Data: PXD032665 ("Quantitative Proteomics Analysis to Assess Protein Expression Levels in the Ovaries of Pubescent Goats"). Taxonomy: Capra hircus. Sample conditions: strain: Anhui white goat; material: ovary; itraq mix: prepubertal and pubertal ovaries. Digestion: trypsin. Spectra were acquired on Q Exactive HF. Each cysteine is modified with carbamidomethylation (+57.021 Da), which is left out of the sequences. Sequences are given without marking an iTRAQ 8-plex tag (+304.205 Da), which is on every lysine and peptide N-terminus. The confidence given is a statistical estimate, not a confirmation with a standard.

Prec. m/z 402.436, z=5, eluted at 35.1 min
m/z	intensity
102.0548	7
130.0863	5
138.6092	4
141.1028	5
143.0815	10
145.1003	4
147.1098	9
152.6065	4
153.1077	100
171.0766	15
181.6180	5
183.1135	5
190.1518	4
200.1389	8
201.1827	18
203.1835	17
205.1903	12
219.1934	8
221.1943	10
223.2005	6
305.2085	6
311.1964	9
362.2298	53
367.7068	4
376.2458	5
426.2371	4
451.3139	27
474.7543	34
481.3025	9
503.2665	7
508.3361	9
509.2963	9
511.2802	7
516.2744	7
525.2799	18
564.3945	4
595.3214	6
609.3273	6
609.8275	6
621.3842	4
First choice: ASDRVDTPALNLK, probability 0.99
Mods: only the fixed ones | Elemental formula: C73[13C]14H150N24[15N]2O27 | Monoisotopic mass: 2007.1574 Da
Labelled peaks:
102.0548	7	n/a
130.0863	5	n/a
138.6092	4	n/a
141.1028	5	n/a
143.0815	10	n/a
145.1003	4	n/a
147.1098	9	n/a
152.6065	4	n/a
153.1077	100	n/a
171.0766	15	n/a
181.6180	5	n/a
183.1135	5	n/a
190.1518	4	n/a
200.1389	8	n/a
201.1827	18	n/a
203.1835	17	n/a
205.1903	12	n/a
219.1934	8	n/a
221.1943	10	n/a
223.2005	6	n/a
305.2085	6	intact tag
311.1964	9	n/a
362.2298	53	n/a
367.7068	4	b4²⁺
376.2458	5	b1
426.2371	4	n/a
451.3139	27	y1
474.7543	34	b6²⁺
481.3025	9	n/a
503.2665	7	n/a
508.3361	9	n/a
509.2963	9	n/a
511.2802	7	n/a
516.2744	7	b7-H2O²⁺
525.2799	18	b7²⁺
564.3945	4	y2
595.3214	6	n/a
609.3273	6	b9²⁺
609.8275	6	b9²⁺ isotope
621.3842	4	n/a